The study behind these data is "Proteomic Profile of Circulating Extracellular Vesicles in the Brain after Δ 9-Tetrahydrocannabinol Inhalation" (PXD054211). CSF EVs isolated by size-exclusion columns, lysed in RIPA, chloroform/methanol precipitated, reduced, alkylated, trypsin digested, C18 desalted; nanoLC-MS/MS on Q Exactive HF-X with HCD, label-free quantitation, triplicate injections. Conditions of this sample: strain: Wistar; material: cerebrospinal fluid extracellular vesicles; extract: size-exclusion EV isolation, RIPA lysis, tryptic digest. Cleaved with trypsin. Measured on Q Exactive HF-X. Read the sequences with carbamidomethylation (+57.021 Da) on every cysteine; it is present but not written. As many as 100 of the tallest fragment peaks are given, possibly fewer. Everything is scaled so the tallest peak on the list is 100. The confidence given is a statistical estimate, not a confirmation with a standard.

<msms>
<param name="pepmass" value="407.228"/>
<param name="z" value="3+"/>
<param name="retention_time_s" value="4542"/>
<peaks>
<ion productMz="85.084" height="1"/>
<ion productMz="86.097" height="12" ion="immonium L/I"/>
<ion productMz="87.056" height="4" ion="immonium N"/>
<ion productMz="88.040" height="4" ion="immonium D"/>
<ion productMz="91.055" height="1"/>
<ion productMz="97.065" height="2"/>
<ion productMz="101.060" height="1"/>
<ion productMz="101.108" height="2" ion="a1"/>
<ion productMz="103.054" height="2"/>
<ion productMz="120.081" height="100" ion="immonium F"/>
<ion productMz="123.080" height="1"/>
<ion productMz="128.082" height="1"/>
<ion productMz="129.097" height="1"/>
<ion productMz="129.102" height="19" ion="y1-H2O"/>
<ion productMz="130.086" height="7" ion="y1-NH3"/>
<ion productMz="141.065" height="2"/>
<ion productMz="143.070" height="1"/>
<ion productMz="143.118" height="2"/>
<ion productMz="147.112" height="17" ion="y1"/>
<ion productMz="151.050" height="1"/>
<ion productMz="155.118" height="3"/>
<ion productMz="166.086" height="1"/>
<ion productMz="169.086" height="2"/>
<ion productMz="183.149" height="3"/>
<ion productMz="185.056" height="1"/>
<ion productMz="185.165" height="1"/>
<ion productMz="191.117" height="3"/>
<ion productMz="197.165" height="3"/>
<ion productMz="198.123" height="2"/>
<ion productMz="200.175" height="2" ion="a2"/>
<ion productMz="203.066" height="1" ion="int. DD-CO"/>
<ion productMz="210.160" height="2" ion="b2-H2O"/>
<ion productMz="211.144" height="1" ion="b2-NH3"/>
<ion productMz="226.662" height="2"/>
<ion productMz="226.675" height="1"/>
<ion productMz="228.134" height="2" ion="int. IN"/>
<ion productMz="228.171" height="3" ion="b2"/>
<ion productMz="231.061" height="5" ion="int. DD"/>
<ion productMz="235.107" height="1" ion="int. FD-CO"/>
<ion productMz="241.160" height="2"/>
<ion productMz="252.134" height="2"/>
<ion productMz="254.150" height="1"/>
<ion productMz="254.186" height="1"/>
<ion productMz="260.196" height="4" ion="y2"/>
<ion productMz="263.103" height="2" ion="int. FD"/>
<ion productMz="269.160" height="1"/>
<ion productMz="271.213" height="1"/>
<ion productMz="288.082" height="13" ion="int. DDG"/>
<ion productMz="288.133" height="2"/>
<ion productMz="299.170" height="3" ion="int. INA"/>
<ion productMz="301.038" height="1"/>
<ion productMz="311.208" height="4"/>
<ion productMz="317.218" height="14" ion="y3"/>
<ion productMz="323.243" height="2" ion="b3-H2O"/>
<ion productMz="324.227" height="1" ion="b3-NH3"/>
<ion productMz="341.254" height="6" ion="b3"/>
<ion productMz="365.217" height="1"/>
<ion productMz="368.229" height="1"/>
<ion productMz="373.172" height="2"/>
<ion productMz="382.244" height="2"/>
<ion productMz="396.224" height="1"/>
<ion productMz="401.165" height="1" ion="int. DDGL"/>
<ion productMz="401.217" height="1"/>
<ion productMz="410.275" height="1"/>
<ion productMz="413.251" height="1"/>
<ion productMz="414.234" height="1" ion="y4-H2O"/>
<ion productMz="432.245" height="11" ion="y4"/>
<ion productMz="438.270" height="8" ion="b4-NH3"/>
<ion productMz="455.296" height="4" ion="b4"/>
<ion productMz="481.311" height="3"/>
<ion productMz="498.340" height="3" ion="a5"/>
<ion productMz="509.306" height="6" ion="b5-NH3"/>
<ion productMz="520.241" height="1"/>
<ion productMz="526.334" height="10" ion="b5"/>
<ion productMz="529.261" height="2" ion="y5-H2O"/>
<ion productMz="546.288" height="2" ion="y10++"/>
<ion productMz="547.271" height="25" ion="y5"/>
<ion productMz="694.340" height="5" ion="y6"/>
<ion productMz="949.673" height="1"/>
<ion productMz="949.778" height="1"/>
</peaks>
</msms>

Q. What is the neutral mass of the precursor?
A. Taking the proton mass 1.00728 off the m/z and then multiplying by 3 gives 1218.662 Da.

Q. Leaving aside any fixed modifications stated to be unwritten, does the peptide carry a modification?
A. None to report.

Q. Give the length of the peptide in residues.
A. Number of residues: 11.

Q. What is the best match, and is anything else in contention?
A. KVINAFDDGLK, 99%

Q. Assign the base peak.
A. The identity of the m/z 120.081 peak is immonium F: the immonium ion of phenylalanine.

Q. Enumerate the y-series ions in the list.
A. y1, y2, y3, y4, y5, y6 and y10.